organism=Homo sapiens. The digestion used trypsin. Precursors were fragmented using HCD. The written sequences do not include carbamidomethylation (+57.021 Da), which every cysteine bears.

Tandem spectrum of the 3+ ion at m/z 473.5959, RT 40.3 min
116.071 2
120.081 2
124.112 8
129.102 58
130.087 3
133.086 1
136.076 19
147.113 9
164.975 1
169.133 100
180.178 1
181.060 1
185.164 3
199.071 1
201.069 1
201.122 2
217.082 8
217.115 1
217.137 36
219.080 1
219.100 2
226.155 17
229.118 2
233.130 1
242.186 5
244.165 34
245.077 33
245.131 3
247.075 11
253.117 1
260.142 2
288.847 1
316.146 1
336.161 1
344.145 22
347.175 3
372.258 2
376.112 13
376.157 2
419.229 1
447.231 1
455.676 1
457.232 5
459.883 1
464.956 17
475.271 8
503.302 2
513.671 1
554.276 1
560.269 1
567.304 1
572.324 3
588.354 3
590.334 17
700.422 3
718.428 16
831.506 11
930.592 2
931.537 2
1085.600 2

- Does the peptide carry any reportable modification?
  The answer is no.

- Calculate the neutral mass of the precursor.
  Evaluating 3 × (m/z − 1.00728) gives 1417.766 Da.

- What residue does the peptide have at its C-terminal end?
  It is lysine (K).

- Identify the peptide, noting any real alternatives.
  LMDEVIKSMKPK (prob. 99%)

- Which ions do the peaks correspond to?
  y(1)-H2O: 129.102
y(1)-NH3: 130.087
y(1): 147.113
a(2): 217.137
y(2)-H2O: 226.155
y(2): 244.165
b(2): 245.131
internal-DEV: 344.145
internal-KSM: 347.175
y(3): 372.258
internal-DEVI: 457.232
internal-KSMK: 475.271
y(4): 503.302
y(5)-H2O: 572.324
y(5): 590.334
y(6)-H2O: 700.422
y(6): 718.428
y(7): 831.506
y(8): 930.592

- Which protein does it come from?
  Exosome complex component RRP43 (EXOSC8, Q96B26), residues 265 to 276.